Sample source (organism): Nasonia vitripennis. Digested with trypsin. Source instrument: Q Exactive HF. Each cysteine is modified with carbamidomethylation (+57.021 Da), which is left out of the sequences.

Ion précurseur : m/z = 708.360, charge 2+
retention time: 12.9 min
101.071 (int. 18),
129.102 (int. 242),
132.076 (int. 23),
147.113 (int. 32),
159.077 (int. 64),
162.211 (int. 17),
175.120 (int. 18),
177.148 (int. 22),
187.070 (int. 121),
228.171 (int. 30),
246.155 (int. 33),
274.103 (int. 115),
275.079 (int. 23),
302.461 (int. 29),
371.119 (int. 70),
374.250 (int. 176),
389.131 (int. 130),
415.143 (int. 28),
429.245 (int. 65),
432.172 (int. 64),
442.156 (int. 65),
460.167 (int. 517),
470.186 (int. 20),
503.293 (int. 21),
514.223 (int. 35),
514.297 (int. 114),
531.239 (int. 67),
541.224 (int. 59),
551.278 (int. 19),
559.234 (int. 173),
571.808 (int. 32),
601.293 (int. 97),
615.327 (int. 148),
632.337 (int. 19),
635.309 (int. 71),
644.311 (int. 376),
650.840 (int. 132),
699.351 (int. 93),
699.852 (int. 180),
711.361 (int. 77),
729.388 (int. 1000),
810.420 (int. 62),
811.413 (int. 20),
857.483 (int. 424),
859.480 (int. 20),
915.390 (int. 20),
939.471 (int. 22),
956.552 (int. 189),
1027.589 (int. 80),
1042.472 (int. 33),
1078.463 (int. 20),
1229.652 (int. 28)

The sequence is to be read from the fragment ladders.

Precursor m/z 708.360, charge 2+, neutral mass 1414.705 Da.

The y-ion series, read from the C-terminus, with a start of 19.018 (water plus a proton):
y1 147.113: +128.095 = K
y3 374.250: +227.137 = perhaps A + R, or L/I + N, or Q + V (order unknown)
y4 503.293: +129.043 = E
y5 632.337: +129.044 = E
y6 729.388: +97.051 = P
y7 857.483: +128.095 = K
y8 956.552: +99.069 = V
y9 1027.589: +71.037 = A
y11 1229.652: +202.063 = perhaps A + M, or D + S (order unknown)
Step from the last y ion to MH+: 186.06 = perhaps W, or A + D, or E + G (order unknown)

Stepping through the b ions from the N-terminus, beginning from a proton (1.007):
b? 187.070: +186.063 = perhaps W, or A + D, or E + G (order unknown)
b? 274.103: +87.033 = S
b? 389.131: +115.028 = D
b? 460.167: +71.036 = A
b? 559.234: +99.067 = V
b? 1042.472: +483.238 = unidentified residues
MH+ - H2O - last b ion: 355.23 = unidentified residues

Sequence with mass gaps: <gap 186.063>SDAVKPEE<gap 227.137>K.

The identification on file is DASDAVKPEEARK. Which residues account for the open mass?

The gap of 186.063 is DA, calculated 186.064.
The gap of 227.137 is AR, calculated 227.138.
Calculated mass 1414.705 Da; observed 1414.705 Da.

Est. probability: 99%
Annotation: 129.102 = y1-H2O, 147.113 = y1, 159.077 = a2, 187.070 = b2, 228.171 = internal VK, 274.103 = b3, 371.119 = b4-H2O, 374.250 = y3, 389.131 = b4, 429.245 = y7++, 432.172 = a5, 442.156 = b5-H2O, 460.167 = b5, 503.293 = y4, 514.297 = y9++, 531.239 = a6, 541.224 = b6-H2O, 559.234 = b6, 571.808 = y10++, 615.327 = y11++, 632.337 = y5, 635.309 = b12++, 650.840 = y12++, 699.351 = parent-H2O++, 699.852 = parent-NH3++, 729.388 = y6, 857.483 = y7, 956.552 = y8, 1027.589 = y9, 1042.472 = b10, 1229.652 = y11